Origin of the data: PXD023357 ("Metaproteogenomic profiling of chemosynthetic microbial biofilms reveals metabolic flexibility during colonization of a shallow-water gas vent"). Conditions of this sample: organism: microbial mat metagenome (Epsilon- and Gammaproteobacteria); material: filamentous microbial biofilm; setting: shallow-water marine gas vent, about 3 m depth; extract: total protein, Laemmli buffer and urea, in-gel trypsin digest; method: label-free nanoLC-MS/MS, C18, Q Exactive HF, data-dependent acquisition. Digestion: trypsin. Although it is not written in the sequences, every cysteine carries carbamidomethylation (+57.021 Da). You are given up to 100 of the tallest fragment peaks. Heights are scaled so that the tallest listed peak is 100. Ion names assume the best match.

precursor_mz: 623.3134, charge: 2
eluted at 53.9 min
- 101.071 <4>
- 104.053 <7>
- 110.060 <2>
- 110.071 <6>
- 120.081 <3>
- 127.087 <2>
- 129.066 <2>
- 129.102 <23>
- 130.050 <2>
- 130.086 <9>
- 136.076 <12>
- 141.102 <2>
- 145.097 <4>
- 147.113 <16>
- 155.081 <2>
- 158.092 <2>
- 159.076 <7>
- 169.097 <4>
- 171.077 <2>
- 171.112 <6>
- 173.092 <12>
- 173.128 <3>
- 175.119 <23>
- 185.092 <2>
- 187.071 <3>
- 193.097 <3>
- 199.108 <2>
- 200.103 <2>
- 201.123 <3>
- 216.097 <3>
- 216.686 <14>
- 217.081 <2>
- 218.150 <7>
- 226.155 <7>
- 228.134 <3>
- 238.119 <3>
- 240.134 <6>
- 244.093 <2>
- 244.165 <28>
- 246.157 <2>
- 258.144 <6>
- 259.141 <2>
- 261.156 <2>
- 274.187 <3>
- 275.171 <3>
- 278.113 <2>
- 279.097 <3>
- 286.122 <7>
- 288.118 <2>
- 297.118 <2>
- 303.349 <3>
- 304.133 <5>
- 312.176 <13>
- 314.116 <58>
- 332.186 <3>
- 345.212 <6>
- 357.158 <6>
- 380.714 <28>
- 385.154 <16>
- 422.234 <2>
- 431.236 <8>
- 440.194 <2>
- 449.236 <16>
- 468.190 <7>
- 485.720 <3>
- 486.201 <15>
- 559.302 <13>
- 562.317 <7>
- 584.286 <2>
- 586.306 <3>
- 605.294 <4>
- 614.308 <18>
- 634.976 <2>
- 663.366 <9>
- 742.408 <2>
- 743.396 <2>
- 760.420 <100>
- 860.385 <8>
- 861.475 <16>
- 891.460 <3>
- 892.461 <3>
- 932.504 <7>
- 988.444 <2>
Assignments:
imm Q 101.071
imm M 104.053
imm H 110.071
internal AT-CO 145.097
a2 155.081
y1-NH3 158.092
internal TP-CO 171.112
internal AT 173.092
y1 175.119
internal TP 199.108
a3 286.122
internal MAT 304.133
y2 312.176
b3 314.116
y5++ 332.186
a4 357.158
y6++ 380.714
b4 385.154
y7-H2O++ 422.234
y7++ 431.236
y3 449.236
b5-H2O 468.190
b5 486.201
y4 562.317
internal PTLHH 586.306
prec-H2O++ 614.308
y5 663.366
y6-H2O 742.408
y6-NH3 743.396
y6 760.420
y7 861.475
y8 932.504
Proposed sequence: [-17.0265]-QAMATPTLHHR
Assignment confidence: 99%
Alternative assignments: nothing close
Theoretical neutral mass: 1244.6084 Da
Explained intensity: 62%
Bond coverage: 8 of 10